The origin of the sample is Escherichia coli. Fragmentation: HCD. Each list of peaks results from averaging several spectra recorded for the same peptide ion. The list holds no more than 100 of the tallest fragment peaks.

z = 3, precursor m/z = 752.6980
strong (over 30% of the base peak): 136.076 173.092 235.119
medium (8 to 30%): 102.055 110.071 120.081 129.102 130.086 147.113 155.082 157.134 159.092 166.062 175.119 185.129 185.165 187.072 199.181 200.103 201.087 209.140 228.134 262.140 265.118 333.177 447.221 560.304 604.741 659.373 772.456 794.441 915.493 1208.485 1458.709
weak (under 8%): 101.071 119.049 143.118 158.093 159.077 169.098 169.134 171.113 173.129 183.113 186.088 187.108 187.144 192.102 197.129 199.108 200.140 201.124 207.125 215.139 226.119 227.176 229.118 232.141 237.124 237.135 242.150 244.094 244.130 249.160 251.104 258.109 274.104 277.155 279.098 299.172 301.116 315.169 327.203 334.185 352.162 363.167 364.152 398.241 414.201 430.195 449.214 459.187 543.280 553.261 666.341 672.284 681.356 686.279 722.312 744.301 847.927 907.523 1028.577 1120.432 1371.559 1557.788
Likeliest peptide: AEYTPHVDTGDYIIVLNADK + a sodium ion in place of a proton (+21.982 Da) (site open)
How sure: 99%
Other candidates: none in contention
Labelled peaks: imm(E) at 102.06, imm(H) at 110.07, y(1)-H2O at 129.10, y(1)-NH3 at 130.09, imm(Y) at 136.08, y(1) at 147.11, internal NA-CO at 158.09, internal TG at 159.08, internal TP-CO at 171.11, a(2) at 173.09, internal NA at 186.09, internal AD at 187.07, internal TP at 199.11, internal II-CO at 199.18, internal LN-CO at 200.14, b(2) at 201.09, internal PH-CO at 207.13, internal HV-CO at 209.14, internal II at 227.18, internal LN at 228.13, internal PH at 235.12, internal YT-CO at 237.12, internal HV at 237.14, y(2)-H2O at 244.13, internal YI-CO at 249.16, y(2) at 262.14, internal YT at 265.12, internal DTG at 274.10, internal YI at 277.16, internal LNA at 299.17, internal NAD at 301.12, y(3)-H2O at 315.17, internal VLN at 327.20, y(3) at 333.18, internal PHV at 334.19, internal HVD at 352.16, b(3) at 364.15, internal VLNA at 398.24, internal LNAD at 414.20, y(4)-NH3 at 430.20, y(4) at 447.22, internal PHVD at 449.21, y(5)-NH3 at 543.28, y(5) at 560.30, b(11) 2+ at 604.74, y(6) at 659.37, b(12) 2+ at 686.28, y(7) at 772.46, y(15) 2+ at 847.93, b(11) at 1208.49, b(12) at 1371.56, y(13) at 1458.71, y(14) at 1557.79